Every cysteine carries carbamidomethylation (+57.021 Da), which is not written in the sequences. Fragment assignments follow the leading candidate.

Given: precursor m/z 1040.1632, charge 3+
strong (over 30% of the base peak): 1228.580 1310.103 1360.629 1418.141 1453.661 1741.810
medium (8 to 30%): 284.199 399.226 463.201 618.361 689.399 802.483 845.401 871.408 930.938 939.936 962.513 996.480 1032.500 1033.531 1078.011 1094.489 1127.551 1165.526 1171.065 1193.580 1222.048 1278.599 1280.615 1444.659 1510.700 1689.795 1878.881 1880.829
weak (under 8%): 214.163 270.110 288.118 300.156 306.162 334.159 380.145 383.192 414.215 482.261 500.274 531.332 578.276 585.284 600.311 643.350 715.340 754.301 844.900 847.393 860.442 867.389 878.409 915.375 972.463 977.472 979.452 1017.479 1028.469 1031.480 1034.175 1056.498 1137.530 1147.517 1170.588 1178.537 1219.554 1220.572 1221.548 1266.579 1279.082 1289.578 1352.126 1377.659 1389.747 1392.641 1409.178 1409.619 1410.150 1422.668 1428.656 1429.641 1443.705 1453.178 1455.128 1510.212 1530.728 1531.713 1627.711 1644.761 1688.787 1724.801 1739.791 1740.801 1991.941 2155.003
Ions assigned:
531.332 → y5
618.361 → y6 +S
689.399 → y7 +A
802.483 → y8 +L
962.513 → y9 +C
1193.580 → y11 +CA
1280.615 → y12 +S
1530.728 → y14 +SY
1644.761 → y15 +N
1741.810 → y16 +P
871.408 → y16^2+
1878.881 → y17 +H
939.936 → y17^2+
1991.941 → y18 +L
996.480 → y18^2+
2155.003 → y19 +Y
1078.011 → y19^2+
1127.551 → y20^2+ +V
1171.065 → y21^2+ +S
1228.580 → y22^2+ +D
1310.103 → y23^2+ +Y
1360.629 → y24^2+ +T
1418.141 → y25^2+ +D
1453.661 → y26^2+ +A
1510.212 → y27^2+ +L
284.199 → b3 +VLA
399.226 → b4 +D
500.274 → b5 +T
1377.659 → b12
1627.711 → y15-NH3
1724.801 → y16-NH3
930.938 → y17-H2O^2+
1219.554 → y22-H2O^2+
1352.126 → y24-NH3^2+
1409.619 → y25-NH3^2+
1444.659 → y26-H2O^2+
482.261 → b5-H2O
847.393 → b8-H2O
1034.175 → parent-H2O^3+
270.110 → internal ADT-H2O
288.118 → internal ADT
300.156 → internal LAD
380.145 → internal DTY
414.215 → internal YLH
Best match: VLADTYDSVYLHPNSYSCACLASGSVLR
P(correct): 0.99
Chemical formula: C135H208N36O45S2; Calculated mass: 3117.4536 Da; Matched intensity: 67%; Bonds covered: 21 of 27

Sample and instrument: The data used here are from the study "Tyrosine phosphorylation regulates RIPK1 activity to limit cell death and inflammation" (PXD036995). The sample under study is from Homo sapiens. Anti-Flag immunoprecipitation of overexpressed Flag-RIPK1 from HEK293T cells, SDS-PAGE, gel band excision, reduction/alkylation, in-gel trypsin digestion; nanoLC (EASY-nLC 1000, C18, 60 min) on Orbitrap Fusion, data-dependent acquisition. The sample: strain: HEK293T; material: cells; genotype: overexpression of Flag-tagged human RIPK1; treatment: anti-Flag pull-down of Flag-RIPK1; extract: anti-Flag immunoprecipitate, in-gel tryptic digest. Digestion enzyme: trypsin. Instrument = Orbitrap Fusion; fragmentation = HCD.